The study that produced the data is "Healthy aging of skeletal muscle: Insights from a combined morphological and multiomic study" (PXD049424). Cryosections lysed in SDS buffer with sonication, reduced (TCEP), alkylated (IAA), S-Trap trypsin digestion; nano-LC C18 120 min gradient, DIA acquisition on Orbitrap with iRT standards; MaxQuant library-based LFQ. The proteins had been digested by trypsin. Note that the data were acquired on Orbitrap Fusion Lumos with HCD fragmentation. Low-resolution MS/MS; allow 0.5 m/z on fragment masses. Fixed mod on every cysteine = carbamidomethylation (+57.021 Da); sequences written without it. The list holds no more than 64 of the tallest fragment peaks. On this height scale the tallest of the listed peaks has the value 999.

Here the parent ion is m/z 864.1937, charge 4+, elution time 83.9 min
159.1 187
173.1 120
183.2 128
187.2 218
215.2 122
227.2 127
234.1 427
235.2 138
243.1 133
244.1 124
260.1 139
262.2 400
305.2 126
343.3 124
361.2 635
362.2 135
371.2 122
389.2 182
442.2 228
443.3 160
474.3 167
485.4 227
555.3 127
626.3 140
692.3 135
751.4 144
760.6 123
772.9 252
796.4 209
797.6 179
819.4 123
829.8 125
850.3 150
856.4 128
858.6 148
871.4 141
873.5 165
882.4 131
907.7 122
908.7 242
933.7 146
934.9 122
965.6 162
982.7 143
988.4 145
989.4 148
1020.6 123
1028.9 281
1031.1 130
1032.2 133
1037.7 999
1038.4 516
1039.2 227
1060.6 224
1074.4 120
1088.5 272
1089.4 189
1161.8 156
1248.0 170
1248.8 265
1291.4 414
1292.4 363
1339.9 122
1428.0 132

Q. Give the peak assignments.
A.
234.1	y2
305.2	y3
442.2	y4
555.3	y5
626.3	y6
796.4	y8
982.7	y9
1037.7	y19++
692.3	y19+++
1161.8	y21++
1291.4	y24++
1032.2	y29+++
262.2	b2
361.2	b3
474.3	b4
873.5	b8
989.4	y18++ or a10
159.1	imm(W)
362.2	b3 isotope

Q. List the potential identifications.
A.
- NFVLQGTLSGDFTPITQGHTDELWGLAIHASK - 99%

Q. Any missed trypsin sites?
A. Zero.

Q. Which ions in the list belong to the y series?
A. y2, y3, y4, y5, y6, y8, y9, y19, y21, y24 and y29.